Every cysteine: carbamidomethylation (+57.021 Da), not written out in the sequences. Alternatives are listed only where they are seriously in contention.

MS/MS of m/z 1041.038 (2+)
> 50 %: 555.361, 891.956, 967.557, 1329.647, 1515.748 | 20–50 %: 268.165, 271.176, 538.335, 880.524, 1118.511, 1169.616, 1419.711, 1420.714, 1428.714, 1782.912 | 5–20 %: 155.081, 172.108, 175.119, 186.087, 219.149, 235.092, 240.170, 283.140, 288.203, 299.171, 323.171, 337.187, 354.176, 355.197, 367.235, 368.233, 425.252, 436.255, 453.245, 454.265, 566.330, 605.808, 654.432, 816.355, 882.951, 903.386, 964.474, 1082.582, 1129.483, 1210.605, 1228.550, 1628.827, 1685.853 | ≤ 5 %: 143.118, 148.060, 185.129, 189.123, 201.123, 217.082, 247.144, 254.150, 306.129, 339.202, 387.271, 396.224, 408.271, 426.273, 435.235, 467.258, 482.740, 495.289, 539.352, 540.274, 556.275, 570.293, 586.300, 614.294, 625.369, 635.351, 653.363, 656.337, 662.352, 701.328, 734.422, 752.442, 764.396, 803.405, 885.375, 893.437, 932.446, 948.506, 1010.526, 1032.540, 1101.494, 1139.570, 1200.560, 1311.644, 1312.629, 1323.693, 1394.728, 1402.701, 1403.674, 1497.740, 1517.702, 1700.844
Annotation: y1 175.119; y2 288.203; y3 387.271; y5 555.361; y6 654.432; y8 880.524; y9 967.557; y10 1082.582; y11 1169.616; y12 1329.647; y13 1428.714; y14 1515.748; y15 1628.827; y16 1685.853; y17 1782.912; y17++ 891.956; y18++ 948.506; b3 186.087; b4 299.171; b5 396.224; b6 453.245; b7 566.330; b8 653.363; y2-NH3 271.176; y5-NH3 538.335; y12-H2O 1311.644; y12-NH3 1312.629; y14-H2O 1497.740; y17-H2O++ 882.951; b6-H2O 435.235; b8-H2O 635.351; b9-H2O 734.422; a6 425.252; a8 625.369; int PG 155.081; int IS 201.123; int GLP 268.165; int PGIS 355.197; int VPAV 367.235; int PGISV 454.265; int PGISVC 614.294
Candidate: AGGLPGISVCSDSPEVPAVLR
Match confidence: almost certain
Could also be: -
Monoisotopic mass: 2080.0623 Da
Explained intensity: 69%
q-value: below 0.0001
From protein: Trehalose 6-phosphate phosphatase (otsB, Q0RB68)
Position in protein: 236-256
Neutral mass: 2080.061 Da
Residues whose order the peaks leave open: A1-G3, P14-E15, P17-A18

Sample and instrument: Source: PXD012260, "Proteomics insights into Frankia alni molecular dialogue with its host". Derived from Frankia alni ACN14a. The sample: strain: ACN14a. Protease: trypsin. Analysis was carried out on Q Exactive.